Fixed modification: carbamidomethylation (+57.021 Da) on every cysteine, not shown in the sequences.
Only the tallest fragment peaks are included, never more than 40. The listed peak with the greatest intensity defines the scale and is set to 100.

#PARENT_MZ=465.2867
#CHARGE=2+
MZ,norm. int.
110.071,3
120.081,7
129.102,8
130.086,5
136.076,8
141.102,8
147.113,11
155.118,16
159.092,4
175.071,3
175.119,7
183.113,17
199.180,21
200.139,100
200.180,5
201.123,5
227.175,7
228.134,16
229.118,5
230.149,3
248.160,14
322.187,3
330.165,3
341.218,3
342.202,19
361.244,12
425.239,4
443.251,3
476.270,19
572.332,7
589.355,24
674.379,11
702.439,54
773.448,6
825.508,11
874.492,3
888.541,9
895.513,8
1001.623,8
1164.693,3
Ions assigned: 147.113 -> y1, 248.160 -> y2, 361.244 -> y3, 476.270 -> y4, 589.355 -> y5, 702.439 -> y6, 228.134 -> b2, 341.218 -> b3, 129.102 -> y1-H2O, 130.086 -> y1-NH3, 230.149 -> y2-H2O, 572.332 -> y5-NH3, 200.139 -> a2, 199.180 -> IL-CO internal, 201.123 -> ID-CO internal, 227.175 -> IL internal, 229.118 -> ID internal, 330.165 -> DLT internal, 342.202 -> LID internal, 443.251 -> IDLT internal
Top candidate: NILIDLTK
Match probability: 99%
Formula: C42H76N10O13
Matched intensity: 70%
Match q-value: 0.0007
Protein match: hexokinase (hk1, Q7ZUM3)
Precursor neutral mass: 928.559 Da

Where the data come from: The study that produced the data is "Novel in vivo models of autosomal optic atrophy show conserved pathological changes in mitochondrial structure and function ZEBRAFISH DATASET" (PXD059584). The sample was taken from Danio rerio. Sample conditions: material: larval heads. Enzyme used for proteolysis: trypsin. The data come from Q Exactive. Fragment peaks have been charge-reduced to 1+ wherever their charge could be determined.